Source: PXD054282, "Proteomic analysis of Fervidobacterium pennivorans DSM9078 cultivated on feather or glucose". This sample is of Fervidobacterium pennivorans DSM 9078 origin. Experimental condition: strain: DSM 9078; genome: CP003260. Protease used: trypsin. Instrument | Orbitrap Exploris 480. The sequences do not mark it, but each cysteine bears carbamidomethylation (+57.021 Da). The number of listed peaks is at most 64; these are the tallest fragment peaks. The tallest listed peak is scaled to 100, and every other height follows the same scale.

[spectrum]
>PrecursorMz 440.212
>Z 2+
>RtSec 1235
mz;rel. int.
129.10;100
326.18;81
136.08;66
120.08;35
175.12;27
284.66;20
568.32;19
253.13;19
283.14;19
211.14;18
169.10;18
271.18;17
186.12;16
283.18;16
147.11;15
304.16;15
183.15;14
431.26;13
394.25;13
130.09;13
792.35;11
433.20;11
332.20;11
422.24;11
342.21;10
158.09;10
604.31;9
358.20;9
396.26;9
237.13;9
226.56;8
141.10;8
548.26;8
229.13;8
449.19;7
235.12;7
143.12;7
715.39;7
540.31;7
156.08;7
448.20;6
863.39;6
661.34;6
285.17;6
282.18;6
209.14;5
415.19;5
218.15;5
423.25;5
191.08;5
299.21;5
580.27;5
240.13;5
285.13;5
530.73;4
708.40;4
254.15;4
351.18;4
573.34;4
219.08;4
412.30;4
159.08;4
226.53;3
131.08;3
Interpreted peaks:
175.12: y1 +R
449.19: y4 +GCG
548.26: y5 +V
661.34: y6 +L
219.08: b2 +M(+15.99)A
158.09: y1-NH3
191.08: a2
Possible identities:
  M(+15.99)ALVGCGR (90%)
Chemical formula: C34H62N12O11S2
Share of listed intensity explained: 8%
Backbone bonds with an ion: 4 of 7
Organism: Fervidobacterium pennivorans
Another precursor seems to contribute: YFHVNAK (2+), giving y1 147.11, y2 218.15, y4 431.26, b3 448.20, y5 568.32, y6 715.39